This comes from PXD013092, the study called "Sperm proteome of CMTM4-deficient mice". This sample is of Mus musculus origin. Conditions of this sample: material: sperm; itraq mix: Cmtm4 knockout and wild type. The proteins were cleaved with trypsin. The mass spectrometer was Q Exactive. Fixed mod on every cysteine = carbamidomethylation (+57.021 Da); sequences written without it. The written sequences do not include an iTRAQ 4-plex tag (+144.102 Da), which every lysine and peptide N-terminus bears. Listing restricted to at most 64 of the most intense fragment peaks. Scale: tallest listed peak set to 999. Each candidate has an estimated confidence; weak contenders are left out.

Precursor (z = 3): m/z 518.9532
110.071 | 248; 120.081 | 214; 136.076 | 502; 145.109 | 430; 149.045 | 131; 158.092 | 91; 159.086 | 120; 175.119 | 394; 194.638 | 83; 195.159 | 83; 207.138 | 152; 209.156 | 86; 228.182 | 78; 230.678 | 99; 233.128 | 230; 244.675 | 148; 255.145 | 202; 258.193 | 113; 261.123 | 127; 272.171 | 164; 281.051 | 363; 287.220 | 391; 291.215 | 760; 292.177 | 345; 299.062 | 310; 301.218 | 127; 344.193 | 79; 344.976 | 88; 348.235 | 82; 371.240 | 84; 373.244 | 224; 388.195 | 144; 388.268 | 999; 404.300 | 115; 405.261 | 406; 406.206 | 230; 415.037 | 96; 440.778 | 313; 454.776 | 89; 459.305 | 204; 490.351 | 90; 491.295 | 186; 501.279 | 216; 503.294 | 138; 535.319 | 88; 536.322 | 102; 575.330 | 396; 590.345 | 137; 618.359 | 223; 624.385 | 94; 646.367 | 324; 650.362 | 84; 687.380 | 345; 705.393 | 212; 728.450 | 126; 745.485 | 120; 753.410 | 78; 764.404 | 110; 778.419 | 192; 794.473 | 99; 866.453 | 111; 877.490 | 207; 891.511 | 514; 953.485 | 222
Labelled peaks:
388.268 y2
291.215 y1
136.076 imm(Y)
145.109 whole tag
575.330 y9++
687.380 b6-H2O
406.206 b3
618.359 b5
501.279 b4-H2O
705.393 b6
459.305 y3
388.195 b3-H2O
590.345 y4
371.240 y2-NH3
194.638 y2++
753.410 y5
Sequence: SSSLVSPYMAPK
Confidence: 99%
Alternatives: n/a
PTMs: only the fixed ones
Calculated mass: 1553.8367 Da
Mass error: +0.7 ppm
Intensity explained: 37%
Bond coverage: 8 of 11
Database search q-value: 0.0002
Taxon: Mus musculus